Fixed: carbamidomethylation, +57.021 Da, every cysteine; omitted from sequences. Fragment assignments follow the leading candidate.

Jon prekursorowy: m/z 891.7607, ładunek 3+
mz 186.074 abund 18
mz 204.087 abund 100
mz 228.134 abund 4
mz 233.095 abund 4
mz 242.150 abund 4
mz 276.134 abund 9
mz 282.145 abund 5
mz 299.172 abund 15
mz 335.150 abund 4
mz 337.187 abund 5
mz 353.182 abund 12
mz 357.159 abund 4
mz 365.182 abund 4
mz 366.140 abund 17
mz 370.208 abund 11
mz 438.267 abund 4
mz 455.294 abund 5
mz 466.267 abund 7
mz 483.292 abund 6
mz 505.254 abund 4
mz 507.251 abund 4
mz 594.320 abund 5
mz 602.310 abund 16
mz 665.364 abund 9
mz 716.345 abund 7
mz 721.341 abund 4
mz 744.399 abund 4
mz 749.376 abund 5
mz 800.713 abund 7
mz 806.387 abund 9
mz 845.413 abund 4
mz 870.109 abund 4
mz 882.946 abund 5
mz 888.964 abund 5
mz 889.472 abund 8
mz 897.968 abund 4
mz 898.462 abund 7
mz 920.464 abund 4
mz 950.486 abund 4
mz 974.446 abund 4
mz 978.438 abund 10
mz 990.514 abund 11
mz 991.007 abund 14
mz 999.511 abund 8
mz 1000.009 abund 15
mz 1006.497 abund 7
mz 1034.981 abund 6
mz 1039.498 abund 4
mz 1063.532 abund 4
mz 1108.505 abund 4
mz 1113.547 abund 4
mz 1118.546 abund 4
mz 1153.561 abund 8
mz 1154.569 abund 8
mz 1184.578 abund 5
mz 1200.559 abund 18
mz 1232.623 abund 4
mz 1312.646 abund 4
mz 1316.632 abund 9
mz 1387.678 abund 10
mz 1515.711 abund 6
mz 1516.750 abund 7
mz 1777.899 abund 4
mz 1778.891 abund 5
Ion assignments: 186.074 oxonium HexNAc-H2O; 204.087 oxonium HexNAc; 228.134 internal-LGG; 242.150 internal-LQ; 282.145 b3-NH3; 299.172 b3; 353.182 b4-NH3; 366.140 oxonium HexHexNAc; 370.208 b4; 455.294 a5; 466.267 b5-NH3; 483.292 b5; 594.320 b6-NH3; 665.364 b7-NH3; 897.968 Y0²⁺; 950.486 y9; 999.511 Y1²⁺; 1000.009 Y1²⁺ M+1; 1113.547 y10; 1184.578 y11; 1232.623 b12-NH3; 1312.646 y12; 1516.750 b15-H2O
Sequences that fit:
1. QGIALQAYFSLGGVENK, glycosylated (about 876 Da of glycan, composition uncertain), taking the precursor as the M+2 isotope peak - fairly high
Neutral mass: 2672.260 Da

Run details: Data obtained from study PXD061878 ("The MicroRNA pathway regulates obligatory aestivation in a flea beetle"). Taxon: Psylliodes chrysocephalus. The study asks whether the microRNA pathway regulates obligatory summer dormancy (aestivation) in the cabbage stem flea beetle. Female adults fed dsRNA against Dicer-1 and Drosha, or control dsRNA against GFP, were sampled before aestivation (5 days) and during aestivation (15 days), with controls also at 30 days. Whole-body proteomes were compared by label-free quantification. The digesting enzyme was trypsin. Precursors were fragmented using HCD; instrument: Q Exactive.